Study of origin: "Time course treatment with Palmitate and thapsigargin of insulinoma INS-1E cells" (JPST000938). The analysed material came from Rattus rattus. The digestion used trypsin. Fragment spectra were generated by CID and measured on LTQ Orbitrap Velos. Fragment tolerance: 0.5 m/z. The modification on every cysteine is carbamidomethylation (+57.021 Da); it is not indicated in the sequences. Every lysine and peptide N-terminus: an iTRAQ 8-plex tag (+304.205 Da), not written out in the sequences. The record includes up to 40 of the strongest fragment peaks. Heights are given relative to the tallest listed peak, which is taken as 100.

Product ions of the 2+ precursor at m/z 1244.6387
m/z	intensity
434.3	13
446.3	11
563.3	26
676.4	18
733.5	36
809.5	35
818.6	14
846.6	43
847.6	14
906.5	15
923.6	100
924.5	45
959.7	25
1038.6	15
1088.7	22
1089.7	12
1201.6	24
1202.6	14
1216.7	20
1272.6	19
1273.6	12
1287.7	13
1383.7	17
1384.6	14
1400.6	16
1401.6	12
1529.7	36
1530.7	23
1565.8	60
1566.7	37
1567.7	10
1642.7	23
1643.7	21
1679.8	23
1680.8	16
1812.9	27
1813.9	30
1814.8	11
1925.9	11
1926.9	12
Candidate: EELGLIEQAYDNPHEALSR (confidence 0.90)
Monoisotopic mass: 2487.2548 Da
Error: +3.2 ppm
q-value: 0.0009
Neutral mass: 2487.263 Da
Order taken from the database: P13-E15, A16-R19
Fragment matches: 446.3: y4, 809.5: y7, 923.6: y8, 1038.6: y9, 1201.6: y10, 1272.6: y11, 1400.6: y12, 1529.7: y13, 1642.7: y14, 1812.9: y16, 1925.9: y17, 434.3: b1, 563.3: b2, 676.4: b3, 733.5: b4, 846.6: b5, 959.7: b6, 1088.7: b7, 1216.7: b8, 1287.7: b9, 1565.8: b11, 1679.8: b12, 906.5: y8-NH3, 1383.7: y12-NH3, 818.6: a5, 847.6: b5 isotope, 924.5: y8 isotope, 1089.7: b7 isotope, 1202.6: y10 isotope, 1273.6: y11 isotope, 1384.6: y12-NH3 isotope, 1401.6: y12 isotope, 1530.7: y13 isotope, 1566.7: b11 isotope, 1643.7: y14 isotope, 1680.8: b12 isotope, 1813.9: y16 isotope, 1926.9: y17 isotope